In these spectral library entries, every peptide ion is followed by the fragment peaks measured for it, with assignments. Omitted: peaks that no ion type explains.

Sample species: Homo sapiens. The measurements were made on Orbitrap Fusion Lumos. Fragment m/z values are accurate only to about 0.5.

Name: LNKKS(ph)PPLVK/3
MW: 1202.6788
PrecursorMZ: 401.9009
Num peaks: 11
129.14 999 y1-H2O
147.05 391 y1
228.21 185 b2 or y2-H2O
246.17 199 y2
277.31 504 y5²⁺ or b5-H3PO4²⁺
311.91 210 y6-H3PO4²⁺
359.28 198 y3
425.23 167 y7²⁺
456.34 294 y4
553.41 480 y5
554.36 184 y5 iso1
ID confidence: 0.99

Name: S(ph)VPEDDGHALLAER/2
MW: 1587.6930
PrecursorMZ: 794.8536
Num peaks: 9
175.12 219 y1
375.16 122 y3
594.48 110 b12-H3PO4²⁺
601.40 129 y5
654.50 111 y6-H2O
662.06 999 y12²⁺
672.48 130 y6
745.67 317 p-H3PO4²⁺
866.56 110 y8
ID confidence: 0.99